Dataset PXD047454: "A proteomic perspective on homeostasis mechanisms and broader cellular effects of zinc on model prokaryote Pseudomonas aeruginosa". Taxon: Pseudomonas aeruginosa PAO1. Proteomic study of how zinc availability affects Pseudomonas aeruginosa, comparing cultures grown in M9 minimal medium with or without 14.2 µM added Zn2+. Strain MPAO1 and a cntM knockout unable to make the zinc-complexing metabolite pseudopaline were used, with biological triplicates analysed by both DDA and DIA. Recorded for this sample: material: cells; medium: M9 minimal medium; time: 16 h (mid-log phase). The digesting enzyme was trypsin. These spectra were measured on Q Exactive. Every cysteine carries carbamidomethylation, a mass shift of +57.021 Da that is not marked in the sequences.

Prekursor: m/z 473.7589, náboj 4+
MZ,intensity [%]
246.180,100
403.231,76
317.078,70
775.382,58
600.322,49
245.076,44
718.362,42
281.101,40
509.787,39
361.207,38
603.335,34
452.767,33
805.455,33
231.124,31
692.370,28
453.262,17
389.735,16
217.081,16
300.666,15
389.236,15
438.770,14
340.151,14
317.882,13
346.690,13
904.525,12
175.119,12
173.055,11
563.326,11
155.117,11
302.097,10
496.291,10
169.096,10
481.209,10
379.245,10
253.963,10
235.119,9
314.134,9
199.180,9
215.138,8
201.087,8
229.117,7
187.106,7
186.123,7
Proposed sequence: IKHPSEIVNVGDEIDVK, probability 99%
Modified residues: none | Elemental formula: C83H138N22O28 | Calculated mass: 1891.0051 Da | Bonds covered: 11 of 16 | Source protein: Small ribosomal subunit protein bS1 (rpsA, Q9HZ71) | Protein positions: 228-244 | Species: Pseudomonas aeruginosa | Precursor neutral mass: 1891.006 Da
What each peak is: int(GD) at 173.055, int(SE) at 217.081, int(ID) at 229.117, int(HP) at 235.119, int(DE) at 245.076, y2 at 246.180, int(GDE) at 302.097, int(PSE) at 314.134, b6++ at 346.690, y3 at 361.207, b3 at 379.245, b7++ at 403.231, b8++ at 452.767, b9++ at 509.787, b5 at 563.326, y5 at 603.335, b6 at 692.370, y6 at 718.362, y7 at 775.382, b7 at 805.455, b8 at 904.525